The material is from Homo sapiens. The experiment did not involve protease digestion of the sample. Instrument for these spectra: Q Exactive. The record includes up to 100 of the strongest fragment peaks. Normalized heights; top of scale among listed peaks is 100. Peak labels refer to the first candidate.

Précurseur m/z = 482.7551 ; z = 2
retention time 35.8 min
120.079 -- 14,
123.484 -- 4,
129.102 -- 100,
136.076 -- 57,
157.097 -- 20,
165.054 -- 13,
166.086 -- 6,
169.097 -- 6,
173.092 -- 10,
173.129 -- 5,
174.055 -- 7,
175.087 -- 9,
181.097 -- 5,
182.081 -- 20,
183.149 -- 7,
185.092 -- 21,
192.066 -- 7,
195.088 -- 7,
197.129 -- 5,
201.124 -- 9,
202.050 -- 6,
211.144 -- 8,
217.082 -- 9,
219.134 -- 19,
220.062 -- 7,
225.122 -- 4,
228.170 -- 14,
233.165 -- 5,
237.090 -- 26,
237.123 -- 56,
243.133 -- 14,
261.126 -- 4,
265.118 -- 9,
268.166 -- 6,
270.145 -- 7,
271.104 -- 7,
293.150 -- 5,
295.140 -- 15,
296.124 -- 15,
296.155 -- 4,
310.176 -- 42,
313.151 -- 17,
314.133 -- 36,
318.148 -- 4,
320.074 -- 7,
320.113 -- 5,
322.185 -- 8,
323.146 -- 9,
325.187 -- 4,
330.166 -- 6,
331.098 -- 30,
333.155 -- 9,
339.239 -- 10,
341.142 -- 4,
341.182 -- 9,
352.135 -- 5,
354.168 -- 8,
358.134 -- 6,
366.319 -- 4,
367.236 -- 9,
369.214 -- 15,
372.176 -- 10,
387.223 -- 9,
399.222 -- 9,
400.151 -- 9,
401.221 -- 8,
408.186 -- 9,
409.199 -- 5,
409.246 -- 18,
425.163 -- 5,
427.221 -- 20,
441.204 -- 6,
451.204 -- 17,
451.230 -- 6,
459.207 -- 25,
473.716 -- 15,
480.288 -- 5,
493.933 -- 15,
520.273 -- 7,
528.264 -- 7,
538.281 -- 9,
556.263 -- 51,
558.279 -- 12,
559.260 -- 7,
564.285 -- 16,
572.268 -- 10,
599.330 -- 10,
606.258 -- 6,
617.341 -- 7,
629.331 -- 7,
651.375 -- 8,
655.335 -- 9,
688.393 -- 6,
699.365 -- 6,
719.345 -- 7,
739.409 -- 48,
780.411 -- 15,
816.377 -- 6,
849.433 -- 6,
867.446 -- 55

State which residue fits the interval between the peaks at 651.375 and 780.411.
They sit 129.036 apart, and that matches glutamate (E) (residue mass 129.043).

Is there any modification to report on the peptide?
No.

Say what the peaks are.
Imm-Y 136.076; y7+ 867.446; b5+ 556.263; y2+ 310.176; b3+ 314.133; int SEIE 459.207; b2+ 185.092; y1+ 182.081; b4+ 427.221; a2+ 157.097; y3+ 409.246; y6+ 780.411; b3-H2O+ 296.124; int EIE 372.176; b6+ 655.335; y4+ 538.281; a4+ 399.222; y5+ 651.375; int EIE-H2O 354.168; y4-H2O+ 520.273; a5+ 528.264; y7-H2O+ 849.433; int SEI 330.166; y2-NH3+ 293.150

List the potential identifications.
PSEIEVKY, very high, 99%

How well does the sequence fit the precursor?
Error in ppm: +4.5 (calculated m/z 482.7529).